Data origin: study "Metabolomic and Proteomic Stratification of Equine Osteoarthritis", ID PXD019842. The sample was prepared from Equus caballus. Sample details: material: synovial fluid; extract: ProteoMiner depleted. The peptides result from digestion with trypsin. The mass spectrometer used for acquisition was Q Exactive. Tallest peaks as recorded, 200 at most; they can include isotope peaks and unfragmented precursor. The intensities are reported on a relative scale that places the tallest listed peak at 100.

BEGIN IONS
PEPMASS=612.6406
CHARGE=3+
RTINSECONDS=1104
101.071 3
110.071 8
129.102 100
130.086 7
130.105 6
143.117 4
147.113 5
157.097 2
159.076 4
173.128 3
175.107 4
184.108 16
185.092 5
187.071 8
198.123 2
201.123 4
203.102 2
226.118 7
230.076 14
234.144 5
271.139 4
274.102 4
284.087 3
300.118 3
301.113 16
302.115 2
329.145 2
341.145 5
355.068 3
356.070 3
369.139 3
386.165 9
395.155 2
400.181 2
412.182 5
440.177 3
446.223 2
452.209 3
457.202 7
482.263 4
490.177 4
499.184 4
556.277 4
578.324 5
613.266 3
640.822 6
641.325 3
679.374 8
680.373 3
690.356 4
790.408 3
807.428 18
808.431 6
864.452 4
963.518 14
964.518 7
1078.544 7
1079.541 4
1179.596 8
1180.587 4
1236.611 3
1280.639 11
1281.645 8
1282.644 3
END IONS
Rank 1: [Carbamidomethyl]-VNDAVTTDGVQTTRSSK
Probability correct: 0.85
Calculated mass: 1834.9021 Da; Matched intensity: 79%; Cleavages seen: 13 of 16; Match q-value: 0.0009; Observed mass: 1834.900 Da
Ion assignments:
ion	m/z
Q immonium	101.071
a1	129.102
y1-NH3	130.086
a1 isotope	130.105
y1	147.113
b1	157.097
int(DA-CO)	159.076
int(VT-CO)	173.128
int(TT-CO)	175.107
int(TT-H2O)	185.092
int(DA)	187.071
int(VT)	201.123
int(TT)	203.102
int(ND)	230.076
y2	234.144
b2	271.139
int(TDG)	274.102
int(NDA)	301.113
int(NDA) isotope	302.115
b3-NH3	369.139
b3	386.165
int(NDAV)	400.181
b4-NH3	440.177
b4	457.202
y9 2+	482.263
y5	578.324
y12 2+	640.822
y12 2+ isotope	641.325
y6	679.374
y6 isotope	680.373
y13 2+	690.356
y7-NH3	790.408
y7	807.428
y7 isotope	808.431
y9	963.518
y9 isotope	964.518
y10	1078.544
y10 isotope	1079.541
y11	1179.596
y12	1280.639
y12 isotope	1281.645
y12 2nd isotope	1282.644